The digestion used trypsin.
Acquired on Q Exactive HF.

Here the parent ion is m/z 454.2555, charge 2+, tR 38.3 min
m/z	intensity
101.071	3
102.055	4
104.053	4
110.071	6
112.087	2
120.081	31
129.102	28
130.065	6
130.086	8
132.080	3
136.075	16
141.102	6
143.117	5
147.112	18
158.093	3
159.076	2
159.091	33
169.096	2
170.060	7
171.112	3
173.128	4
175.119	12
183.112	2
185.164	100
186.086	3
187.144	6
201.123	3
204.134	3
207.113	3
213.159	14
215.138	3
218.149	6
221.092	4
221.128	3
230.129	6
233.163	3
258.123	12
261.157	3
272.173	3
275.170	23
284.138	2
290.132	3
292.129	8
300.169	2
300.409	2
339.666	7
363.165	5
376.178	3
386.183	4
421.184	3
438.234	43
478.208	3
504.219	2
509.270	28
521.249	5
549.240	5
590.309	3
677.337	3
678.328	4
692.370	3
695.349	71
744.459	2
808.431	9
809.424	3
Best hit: VIWAYGAK
Assignment confidence: 0.99
Modifications: none; Elemental formula: C45H66N10O10; Calculated monoisotopic mass: 906.4963 Da; Error: +0.1 ppm; Precursor neutral mass: 906.496 Da
Assigned peaks: 147.112 (y1), 218.149 (y2), 275.170 (y3), 438.234 (y4), 509.270 (y5), 695.349 (y6), 808.431 (y7), 213.159 (b2), 129.102 (y1-H2O), 130.086 (y1-NH3), 201.123 (y2-NH3), 678.328 (y6-NH3), 339.666 (y6-NH3++), 185.164 (a2), 221.092 (int. YG), 230.129 (int. WA-CO), 258.123 (int. WA), 272.173 (int. IW-CO), 292.129 (int. AYG), 300.169 (int. IW), 363.165 (int. AYGA), 421.184 (int. WAY), 478.208 (int. WAYG), 136.075 (immonium Y), 159.091 (immonium W)